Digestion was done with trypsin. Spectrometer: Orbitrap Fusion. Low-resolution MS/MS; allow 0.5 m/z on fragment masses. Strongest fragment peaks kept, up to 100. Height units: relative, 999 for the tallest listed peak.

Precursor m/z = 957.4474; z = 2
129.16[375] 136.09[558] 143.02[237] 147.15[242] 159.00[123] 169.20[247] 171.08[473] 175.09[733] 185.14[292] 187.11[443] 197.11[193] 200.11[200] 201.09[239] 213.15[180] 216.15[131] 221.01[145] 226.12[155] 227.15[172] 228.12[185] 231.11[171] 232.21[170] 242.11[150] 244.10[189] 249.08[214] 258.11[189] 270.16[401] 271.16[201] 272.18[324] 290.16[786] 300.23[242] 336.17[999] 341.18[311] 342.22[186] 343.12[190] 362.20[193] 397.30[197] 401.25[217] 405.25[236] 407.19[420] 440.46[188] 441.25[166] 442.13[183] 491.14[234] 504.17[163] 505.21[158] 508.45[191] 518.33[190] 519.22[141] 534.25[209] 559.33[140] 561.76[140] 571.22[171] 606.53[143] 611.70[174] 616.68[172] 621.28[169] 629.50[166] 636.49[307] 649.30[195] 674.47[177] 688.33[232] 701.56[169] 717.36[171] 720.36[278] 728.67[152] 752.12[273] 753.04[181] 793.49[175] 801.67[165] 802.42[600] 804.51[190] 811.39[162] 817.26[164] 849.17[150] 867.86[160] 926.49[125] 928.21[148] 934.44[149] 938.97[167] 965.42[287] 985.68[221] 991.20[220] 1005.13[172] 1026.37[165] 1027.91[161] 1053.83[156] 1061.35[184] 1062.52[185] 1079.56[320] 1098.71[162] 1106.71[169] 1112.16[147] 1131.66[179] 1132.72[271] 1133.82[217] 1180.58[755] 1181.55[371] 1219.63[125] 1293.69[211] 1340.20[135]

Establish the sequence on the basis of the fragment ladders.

Neutral precursor mass: 1912.880 Da, from m/z 957.4474 at charge 2+.

Reading from the C-terminal end, the y series starts at water plus a proton (19.018):
y1 175.09: +156.07 = R
y2 290.16: +115.07 = D
y3 405.25: +115.09 = D
y4 518.33: +113.08 = L/I
y6 688.33: +170.00 = a gap, perhaps A + V, or G + L/I
y? 802.42: +114.09 = perhaps N, or G + G
y? 965.42: +163.00 = Y
y? 1079.56: +114.14 = N
y? 1180.58: +101.02 = T
y? 1293.69: +113.11 = L/I
From the final y ion to the whole peptide (MH+): 620.20 = an open gap

We read the b series from the N-terminus, starting from a proton (1.007):
b2 221.01: +220.00 = a gap, perhaps G + Y
b3 336.17: +115.16 = D
b? 621.28: +285.11 = a gap, perhaps E + R, or V + W

Result: [220.00]D[285.11]LTNY[114.09][170.00]LDDR, incomplete where a mass is shown. L stands for leucine or isoleucine, which have the same mass.

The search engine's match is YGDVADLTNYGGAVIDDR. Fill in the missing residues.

Gap 220.00 -> YG (220.085)
Gap 285.11 -> VAD (285.132)
Gap 114.09 -> GG (114.043)
Gap 170.00 -> AV (170.106)
Total: 1912.880 Da calculated, 1912.880 Da from the precursor.

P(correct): 99%
What each peak is:
- 175.09: y_1
- 290.16: y_2
- 405.25: y_3
- 518.33: y_4
- 688.33: y_6
- 802.42: y_8
- 965.42: y_9
- 1079.56: y_10
- 1180.58: y_11
- 1293.69: y_12
- 221.01: b_2
- 336.17: b_3
- 621.28: b_6
- 272.18: y_2-H2O
- 1062.52: y_10-NH3
- 407.19: a_4
- 1181.55: y_11 13C